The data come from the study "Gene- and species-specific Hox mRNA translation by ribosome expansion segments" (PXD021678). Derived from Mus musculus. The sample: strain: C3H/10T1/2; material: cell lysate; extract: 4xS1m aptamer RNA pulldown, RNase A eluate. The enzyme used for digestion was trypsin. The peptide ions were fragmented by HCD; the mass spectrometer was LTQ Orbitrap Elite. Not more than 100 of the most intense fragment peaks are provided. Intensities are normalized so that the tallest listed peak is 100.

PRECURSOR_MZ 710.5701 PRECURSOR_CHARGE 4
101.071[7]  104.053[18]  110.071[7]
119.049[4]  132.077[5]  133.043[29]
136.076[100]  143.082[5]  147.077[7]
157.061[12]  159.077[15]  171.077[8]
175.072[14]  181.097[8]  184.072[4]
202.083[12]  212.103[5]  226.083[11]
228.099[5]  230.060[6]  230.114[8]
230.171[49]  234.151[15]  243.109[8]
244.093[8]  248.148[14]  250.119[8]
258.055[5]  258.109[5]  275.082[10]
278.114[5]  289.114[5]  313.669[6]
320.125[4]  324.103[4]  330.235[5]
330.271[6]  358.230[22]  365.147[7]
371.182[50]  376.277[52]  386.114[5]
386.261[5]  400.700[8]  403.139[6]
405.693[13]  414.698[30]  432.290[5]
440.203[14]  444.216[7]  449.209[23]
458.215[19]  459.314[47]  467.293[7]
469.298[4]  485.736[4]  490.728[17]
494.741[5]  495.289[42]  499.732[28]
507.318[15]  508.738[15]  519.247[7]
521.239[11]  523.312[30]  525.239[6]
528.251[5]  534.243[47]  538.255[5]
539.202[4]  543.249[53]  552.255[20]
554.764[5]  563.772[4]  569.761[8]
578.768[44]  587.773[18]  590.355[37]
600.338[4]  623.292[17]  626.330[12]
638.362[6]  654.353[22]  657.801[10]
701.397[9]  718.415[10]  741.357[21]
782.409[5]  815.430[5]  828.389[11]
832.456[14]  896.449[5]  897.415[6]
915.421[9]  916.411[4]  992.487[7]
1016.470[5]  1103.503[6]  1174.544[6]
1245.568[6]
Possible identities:
  (+229.16)-QHMDSSTSAASSSNYC(+57.02)NQMM(+15.99)K(+229.16) | 50%
  (+229.16)-QHMDSSTSAASSSNYC(+57.02)NQM(+15.99)MK(+229.16) | 50%
Source protein: Ribonuclease pancreatic (RNASE1, P61823)
Protein positions: 37-57
Protein's organism: Bos taurus
What each peak is, assuming the first:
101.071 imm Q
104.053 imm M
110.071 imm H
133.043 imm C(cam)
136.076 imm Y
143.082 internal AA
147.077 internal SS-CO
157.061 internal SS-H2O
159.077 internal SA
175.072 internal SS
184.072 internal SN-H2O
202.083 internal SN
212.103 internal SAA-H2O
230.114 internal SAA
230.171 tag ion
243.109 internal NQ
248.148 b2++
250.119 internal NY-CO
275.082 internal C(+57.02)N
278.114 internal NY
289.114 internal SSN
313.669 b3++
324.103 internal YC(+57.02)
330.235 a1
358.230 b1
365.147 internal SNY
371.182 b4++
376.277 y1
403.139 internal C(+57.02)NQ
405.693 b5-H2O++
414.698 b5++
449.209 b6-H2O++
458.215 b6++
459.314 y2-CH4SO
467.293 a2
495.289 b2
499.732 b7-H2O++
508.738 b7++
523.312 y2
543.249 b8-H2O++
552.255 b8++
578.768 b9-H2O++
587.773 b9++
590.355 y3-CH4SO
623.292 b10++
626.330 b3
654.353 y3
657.801 b11-H2O++
718.415 y4-CH4SO
741.357 b4
782.409 y4
828.389 b5
832.456 y5-CH4SO
896.449 y5
897.415 b6-H2O
915.421 b6
992.487 y6-CH4SO
1016.470 b7
1103.503 b8
1174.544 b9
1245.568 b10